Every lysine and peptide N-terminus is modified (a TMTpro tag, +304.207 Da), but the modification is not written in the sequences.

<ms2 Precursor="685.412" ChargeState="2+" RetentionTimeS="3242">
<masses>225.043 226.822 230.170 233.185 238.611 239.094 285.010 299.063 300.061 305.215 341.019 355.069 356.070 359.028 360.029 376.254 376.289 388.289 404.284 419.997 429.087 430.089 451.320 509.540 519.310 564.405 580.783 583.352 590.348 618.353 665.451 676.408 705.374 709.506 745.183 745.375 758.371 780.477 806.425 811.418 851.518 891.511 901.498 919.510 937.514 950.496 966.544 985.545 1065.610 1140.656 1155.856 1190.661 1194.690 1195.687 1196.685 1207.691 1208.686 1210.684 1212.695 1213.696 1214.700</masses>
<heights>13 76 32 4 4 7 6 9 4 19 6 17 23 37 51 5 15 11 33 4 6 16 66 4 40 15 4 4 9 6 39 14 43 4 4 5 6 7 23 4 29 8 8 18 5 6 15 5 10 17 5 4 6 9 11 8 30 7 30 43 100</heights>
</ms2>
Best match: VDADTLK
Confidence: 0.99
Mods: only the fixed ones
Formula: C48[13C]14H106N10[15N]4O19
Calculated monoisotopic mass: 1368.8110 Da
Intensity explained: 38%
Backbone bonds with an ion: 6 of 6
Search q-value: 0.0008
What each peak is: 451.320 y1, 705.374 b4, 519.310 b2, 665.451 y3, 404.284 b1, 851.518 y5, 806.425 b5, 305.215 whole tag, 919.510 b6, 564.405 y2, 376.289 a1, 966.544 y6, 676.408 precursor-H2O²⁺, 590.348 b3, 901.498 b6-H2O, 891.511 a6, 780.477 y4

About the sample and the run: Enzyme: trypsin. Recorded on Orbitrap Fusion Lumos.